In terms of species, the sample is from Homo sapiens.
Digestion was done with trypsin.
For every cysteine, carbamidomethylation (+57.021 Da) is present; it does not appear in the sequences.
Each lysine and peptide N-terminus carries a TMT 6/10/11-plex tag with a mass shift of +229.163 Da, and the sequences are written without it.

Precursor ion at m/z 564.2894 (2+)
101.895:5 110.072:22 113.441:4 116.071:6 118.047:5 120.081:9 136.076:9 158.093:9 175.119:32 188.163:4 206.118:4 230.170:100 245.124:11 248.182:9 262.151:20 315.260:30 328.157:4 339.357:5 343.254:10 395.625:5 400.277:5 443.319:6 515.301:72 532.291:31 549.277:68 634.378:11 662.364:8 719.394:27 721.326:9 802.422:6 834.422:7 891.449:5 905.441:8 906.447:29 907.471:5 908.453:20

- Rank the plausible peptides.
  IGDFGM[Oxidation]SR
Posterior probability: 99%

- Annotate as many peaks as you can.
  y1 175.119, y2 262.151, b1 343.254, b2 400.277, b3 515.301, b4 662.364, b5 719.394, y1-NH3 158.093, y2-NH3 245.124, y5-CH4SO 549.277, y7-CH4SO 721.326, a1 315.260, a4 634.378, precursor-CH4SO^2 532.291, Imm-F 120.081, intact tag 230.170

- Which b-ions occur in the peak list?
  b1, b2, b3, b4 and b5.